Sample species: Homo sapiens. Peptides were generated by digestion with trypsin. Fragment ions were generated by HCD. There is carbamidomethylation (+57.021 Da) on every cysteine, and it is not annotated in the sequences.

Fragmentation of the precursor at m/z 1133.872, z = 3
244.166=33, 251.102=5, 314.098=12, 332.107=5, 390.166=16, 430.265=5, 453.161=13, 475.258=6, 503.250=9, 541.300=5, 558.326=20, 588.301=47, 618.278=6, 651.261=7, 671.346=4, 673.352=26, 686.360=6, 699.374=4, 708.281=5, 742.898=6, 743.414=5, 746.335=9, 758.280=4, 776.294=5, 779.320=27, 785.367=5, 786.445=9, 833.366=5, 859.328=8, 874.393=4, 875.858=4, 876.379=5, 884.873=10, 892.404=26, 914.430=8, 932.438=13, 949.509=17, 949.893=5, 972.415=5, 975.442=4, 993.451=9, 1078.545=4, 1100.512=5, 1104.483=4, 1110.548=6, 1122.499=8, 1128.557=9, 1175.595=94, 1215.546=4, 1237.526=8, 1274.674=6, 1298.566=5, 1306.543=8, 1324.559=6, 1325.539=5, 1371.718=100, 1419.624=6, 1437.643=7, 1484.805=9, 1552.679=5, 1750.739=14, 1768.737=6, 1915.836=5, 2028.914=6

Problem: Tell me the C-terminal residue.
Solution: K (lysine).

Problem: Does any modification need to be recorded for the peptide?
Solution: Yes, modified as follows: deamidation on N26.

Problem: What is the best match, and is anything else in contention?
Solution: YSSDPTGALTEDSIDDTFLPVPEYIN[+0.9840]QSVPK, 0.98

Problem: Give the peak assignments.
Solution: y2 +PK = 244.17, y4 +SV = 430.27, y5 +Q = 558.33, y6 +N[+0.9840] = 673.35, y7 +I = 786.45, y8 +Y = 949.51, y8(2+) = 475.26, y9 +E = 1078.55, y10 +P = 1175.60, y10(2+) = 588.30, y11 +V = 1274.67, y12 +P = 1371.72, y12(2+) = 686.36, y13 +L = 1484.81, y13(2+) = 742.90, b2 +YS = 251.10, b4 +SD = 453.16, b6 +PT = 651.26, b7 +G = 708.28, b8 +A = 779.32, b9 +L = 892.40, b10 +T = 993.45, b11 +E = 1122.50, b12 +D = 1237.53, b13 +S = 1324.56, b14 +I = 1437.64, b15 +D = 1552.68, b17 +DT = 1768.74, b18 +F = 1915.84, b19 +L = 2028.91, y5-NH3 = 541.30, b9-H2O = 874.39, b10-H2O = 975.44, b11-H2O = 1104.48, b13-H2O = 1306.54, b14-H2O = 1419.62, b17-H2O = 1750.74, internal EDS-H2O = 314.10, internal EDS = 332.11, internal PEY = 390.17, internal PEYI = 503.25, internal PEYIN[+0.9840] = 618.28, internal PVPEYI = 699.37, internal PEYIN[+0.9840]Q = 746.34

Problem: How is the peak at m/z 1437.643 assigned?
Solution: The peak at m/z 1437.643 comes from b14, that is, the first 14 residues (YSSDPTGALTEDSI), charge 1+.

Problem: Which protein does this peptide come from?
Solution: Epidermal growth factor receptor (EGFR, P00533), residues 1069 to 1099.